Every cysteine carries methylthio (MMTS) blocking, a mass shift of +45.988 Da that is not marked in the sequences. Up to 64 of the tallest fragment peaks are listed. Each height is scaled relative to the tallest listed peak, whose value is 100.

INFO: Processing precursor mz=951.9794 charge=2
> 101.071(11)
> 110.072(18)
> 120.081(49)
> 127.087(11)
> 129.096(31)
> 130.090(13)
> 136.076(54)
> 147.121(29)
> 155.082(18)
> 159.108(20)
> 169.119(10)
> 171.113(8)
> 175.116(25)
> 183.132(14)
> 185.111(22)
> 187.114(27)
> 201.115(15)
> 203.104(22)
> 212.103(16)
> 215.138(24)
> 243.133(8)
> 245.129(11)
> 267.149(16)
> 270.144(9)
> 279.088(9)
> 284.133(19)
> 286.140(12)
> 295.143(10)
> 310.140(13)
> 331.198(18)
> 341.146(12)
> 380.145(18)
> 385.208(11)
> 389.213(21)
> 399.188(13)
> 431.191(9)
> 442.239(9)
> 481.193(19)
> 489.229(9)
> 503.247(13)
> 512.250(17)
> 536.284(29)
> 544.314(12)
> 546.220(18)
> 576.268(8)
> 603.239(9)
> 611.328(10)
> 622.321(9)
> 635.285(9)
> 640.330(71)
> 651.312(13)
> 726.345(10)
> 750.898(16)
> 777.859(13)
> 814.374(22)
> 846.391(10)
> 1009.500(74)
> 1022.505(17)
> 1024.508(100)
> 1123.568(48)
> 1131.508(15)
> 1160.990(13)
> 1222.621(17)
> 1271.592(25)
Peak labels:
m/z 389.213: y4
m/z 536.284: y5 +F
m/z 651.312: y6 +D
m/z 814.374: y7 +Y
m/z 1024.508: y9 +PI
m/z 1123.568: y10 +V
m/z 203.104: b2 +TT
m/z 481.193: b4 +YD
m/z 576.268: b5-H2O
m/z 380.145: internal-TYD
m/z 101.071: imm Q
m/z 120.081: imm F
m/z 136.076: imm Y
Call: TTYDLSVVPIYDFGQGK [0.99]
Modifications: none
Elemental formula: C88H131N19O28
Monoisotopic mass: 1901.9411 Da
Mass error: +1.7 ppm
Explained intensity: 32%
Bond coverage: 8 of 16
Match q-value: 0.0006
Protein's organism: Gallus gallus
Order taken from the database: Y3-D4, L5-V7, P9-I10, G14-K17

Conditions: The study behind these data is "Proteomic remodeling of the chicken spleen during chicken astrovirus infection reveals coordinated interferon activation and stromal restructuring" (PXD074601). The sample material stems from Gallus gallus. Conditions of this sample: strain: specific-pathogen-free White Leghorn; material: spleen; time: 4 days post-infection. Digestion of the proteins employed trypsin. Measured on Q Exactive.